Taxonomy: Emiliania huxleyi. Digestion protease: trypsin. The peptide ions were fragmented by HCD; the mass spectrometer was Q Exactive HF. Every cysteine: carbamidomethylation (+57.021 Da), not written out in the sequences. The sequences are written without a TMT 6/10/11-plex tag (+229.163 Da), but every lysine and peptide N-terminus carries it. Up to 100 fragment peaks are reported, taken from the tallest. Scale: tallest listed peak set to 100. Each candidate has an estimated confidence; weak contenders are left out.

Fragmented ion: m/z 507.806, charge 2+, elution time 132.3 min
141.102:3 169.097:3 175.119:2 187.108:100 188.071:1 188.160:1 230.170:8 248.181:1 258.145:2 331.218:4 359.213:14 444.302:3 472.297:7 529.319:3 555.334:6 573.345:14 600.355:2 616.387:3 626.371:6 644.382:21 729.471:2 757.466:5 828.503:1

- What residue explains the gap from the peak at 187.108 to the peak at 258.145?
  Difference 71.037, in line with alanine (A) (residue mass 71.037).

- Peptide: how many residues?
  8 amino acid residues.

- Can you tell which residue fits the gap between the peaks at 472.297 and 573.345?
  The gap equals 101.048 and corresponds to threonine (T), which has a residue mass of 101.048.

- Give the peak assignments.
  y2-H2O at 169.097; y2 at 187.108; tag ion at 230.170; y3 at 258.145; a1 at 331.218; b1 at 359.213; a2 at 444.302; b2 at 472.297; b3-H2O at 555.334; b3 at 573.345; a4 at 616.387; b4-H2O at 626.371; b4 at 644.382; a5 at 729.471; b5 at 757.466; b6 at 828.503

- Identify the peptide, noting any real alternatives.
  * EITALAPA (prob. 0.99)

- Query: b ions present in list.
  b1, b2, b3, b4, b5 and b6.

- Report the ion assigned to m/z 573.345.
  m/z 573.345 is labelled b3, which refers to the first 3 residues (EIT), charge 1+.

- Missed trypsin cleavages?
  Missed cleavages: none.